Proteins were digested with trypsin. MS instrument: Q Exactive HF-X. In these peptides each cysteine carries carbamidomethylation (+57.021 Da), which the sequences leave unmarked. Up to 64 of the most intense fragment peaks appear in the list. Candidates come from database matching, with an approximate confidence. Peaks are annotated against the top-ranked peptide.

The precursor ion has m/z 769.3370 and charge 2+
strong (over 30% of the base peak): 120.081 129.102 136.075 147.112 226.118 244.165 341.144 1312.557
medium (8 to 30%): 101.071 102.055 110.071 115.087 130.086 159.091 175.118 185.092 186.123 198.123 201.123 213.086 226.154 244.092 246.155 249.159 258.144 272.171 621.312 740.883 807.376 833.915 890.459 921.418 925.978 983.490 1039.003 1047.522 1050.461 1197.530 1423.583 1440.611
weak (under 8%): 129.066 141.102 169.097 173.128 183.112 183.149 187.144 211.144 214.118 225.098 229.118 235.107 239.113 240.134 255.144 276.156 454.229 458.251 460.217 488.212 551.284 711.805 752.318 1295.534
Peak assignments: 175.118 [y1 +R], 272.171 [y2 +P], 458.251 [y3 +W], 621.312 [y4 +Y], 807.376 [y6 +GE], 921.418 [y7 +N], 1050.461 [y8 +E], 1197.530 [y9 +F], 1312.557 [y10 +D], 1440.611 [y11 +Q], 226.118 [b2 +PQ], 341.144 [b3 +D], 488.212 [b4 +F], 255.144 [y2-NH3], 1295.534 [y10-NH3], 1423.583 [y11-NH3], 711.805 [y11-H2O(2+)], 198.123 [a2], 460.217 [a4], 244.092 [int QD], 101.071 [imm. Q], 102.055 [imm. E], 120.081 [imm. F], 136.075 [imm. Y], 159.091 [imm. W]
Sequence: PQDFENGEYWPR - 99%
Formula: C70H92N18O22 | Measured neutral mass: 1536.659 Da | Residues whose order the peaks leave open: G7-E8